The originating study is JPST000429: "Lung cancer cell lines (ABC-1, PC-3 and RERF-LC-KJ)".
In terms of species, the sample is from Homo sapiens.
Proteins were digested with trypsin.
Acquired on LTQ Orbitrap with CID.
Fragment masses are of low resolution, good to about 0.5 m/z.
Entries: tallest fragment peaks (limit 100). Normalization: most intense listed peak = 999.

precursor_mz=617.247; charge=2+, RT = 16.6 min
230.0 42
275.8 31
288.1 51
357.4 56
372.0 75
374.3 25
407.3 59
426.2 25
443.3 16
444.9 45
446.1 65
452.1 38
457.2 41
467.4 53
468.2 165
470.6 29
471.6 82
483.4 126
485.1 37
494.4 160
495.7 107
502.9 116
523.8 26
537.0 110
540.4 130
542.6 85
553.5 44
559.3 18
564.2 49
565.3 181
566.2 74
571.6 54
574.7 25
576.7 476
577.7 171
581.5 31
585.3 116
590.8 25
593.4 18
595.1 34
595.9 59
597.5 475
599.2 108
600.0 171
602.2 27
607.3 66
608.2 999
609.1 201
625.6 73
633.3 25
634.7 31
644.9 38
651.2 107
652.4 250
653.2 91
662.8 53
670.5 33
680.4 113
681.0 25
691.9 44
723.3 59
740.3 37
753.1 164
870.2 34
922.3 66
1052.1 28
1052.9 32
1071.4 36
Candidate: QDYM[Oxidation]DAM[Oxidation]AEK [confident]
Bonds covered: 5 of 9
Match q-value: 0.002
Protein match: PRKR-interacting protein 1 (PRKRIP1, Q9H875)
Neutral mass: 1232.479 Da
Order not fixed by the main ion series: Q1-D2, M7-K10
Ions assigned:
* 407.3 = b3
* 494.4 = y4
* 495.7 = y8^2+
* 565.3 = y5
* 566.2 = y5 M+1
* 608.2 = prec-18^2+
* 651.2 = b5-18
* 652.4 = b5-17
* 680.4 = y6
* 723.3 = b6-17
* 740.3 = b6